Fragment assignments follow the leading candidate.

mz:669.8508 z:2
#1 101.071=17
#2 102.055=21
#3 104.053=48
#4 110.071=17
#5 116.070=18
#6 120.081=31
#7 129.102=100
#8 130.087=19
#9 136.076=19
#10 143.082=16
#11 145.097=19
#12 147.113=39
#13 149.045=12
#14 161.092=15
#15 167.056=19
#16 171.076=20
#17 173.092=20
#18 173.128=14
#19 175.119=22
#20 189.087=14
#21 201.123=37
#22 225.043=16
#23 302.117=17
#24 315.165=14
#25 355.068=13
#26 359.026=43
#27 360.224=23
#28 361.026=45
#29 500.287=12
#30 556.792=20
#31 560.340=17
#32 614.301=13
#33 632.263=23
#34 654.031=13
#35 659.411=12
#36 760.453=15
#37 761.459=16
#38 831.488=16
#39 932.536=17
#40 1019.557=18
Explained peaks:
129.102 → y1-H2O+
104.053 → imm(M)
147.113 → y1+
360.224 → y3+
171.076 → b2-H2O+
130.087 → y1-NH3+
1019.557 → y10+
560.340 → y5+
932.536 → y9+
302.117 → b3-H2O+
831.488 → y8+
161.092 → a2+
760.453 → y7+
315.165 → int TVN
189.087 → b2+
659.411 → y6+
Proposed sequence: STMSTATVTVNVK, probability 99%
Elemental formula: C55H99N15O21S | Bonds covered: 9 of 12 | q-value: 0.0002 | Stretches of unproven order: S1-T2, T9-V10, N11-V12

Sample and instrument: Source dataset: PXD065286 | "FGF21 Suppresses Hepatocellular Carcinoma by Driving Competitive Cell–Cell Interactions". The sample under study is from Canis lupus familiaris. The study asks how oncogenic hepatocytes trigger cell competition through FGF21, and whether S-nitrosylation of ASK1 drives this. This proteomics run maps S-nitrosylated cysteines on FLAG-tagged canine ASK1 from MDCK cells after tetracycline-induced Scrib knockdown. Sample conditions: strain: MDCK; material: cells; genotype: FLAG-tagged ASK1 stable expression with tetracycline-inducible Scrib shRNA; extract: biotin switch, anti-FLAG immunoprecipitation of ASK1, trypsin digest. Protein cleavage by trypsin. Acquisition was done on Q Exactive.